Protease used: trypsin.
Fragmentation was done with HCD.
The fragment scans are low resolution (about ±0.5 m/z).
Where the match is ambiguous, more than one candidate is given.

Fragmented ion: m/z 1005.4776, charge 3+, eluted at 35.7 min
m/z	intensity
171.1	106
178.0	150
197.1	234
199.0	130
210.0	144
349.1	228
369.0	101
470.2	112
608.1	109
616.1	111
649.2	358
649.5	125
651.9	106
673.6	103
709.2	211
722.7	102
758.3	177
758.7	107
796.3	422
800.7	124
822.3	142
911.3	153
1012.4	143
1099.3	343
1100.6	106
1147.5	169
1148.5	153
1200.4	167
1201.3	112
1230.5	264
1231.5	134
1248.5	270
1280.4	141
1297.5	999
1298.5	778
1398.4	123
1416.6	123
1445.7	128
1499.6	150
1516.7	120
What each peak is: y(3) at 349.1; b(3) at 369.0; y(6) at 608.1; y(13) 2+ or b(6)-NH3 at 649.2; b(12) 2+ at 673.6; y(7) at 709.2; b(13) 2+ at 722.7; b(14) 2+ at 758.3; y(8) at 796.3; b(7) at 822.3; y(9) at 911.3; y(10) at 1012.4; y(11) at 1099.3; b(10) at 1147.5; b(10) isotope at 1148.5; y(12) at 1200.4; y(12) isotope at 1201.3; b(11)-H2O or y(24)-H2O 2+ at 1230.5; b(11) at 1248.5; y(13) at 1297.5; y(13) isotope at 1298.5; y(14) at 1398.4; a(13) at 1416.6; y(15) at 1499.6
Putative peptide: (pyro)-QEKPAERPVETPVATTPTSTDSTSGDSSR (confident)
Calculated monoisotopic mass: 3013.4112 Da
Precursor error: -0.1 ppm
Bond coverage: 17 of 28
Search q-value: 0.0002
Order taken from the database: Q1-K3, P4-R7, P8-E10, S24-D26, S27-R29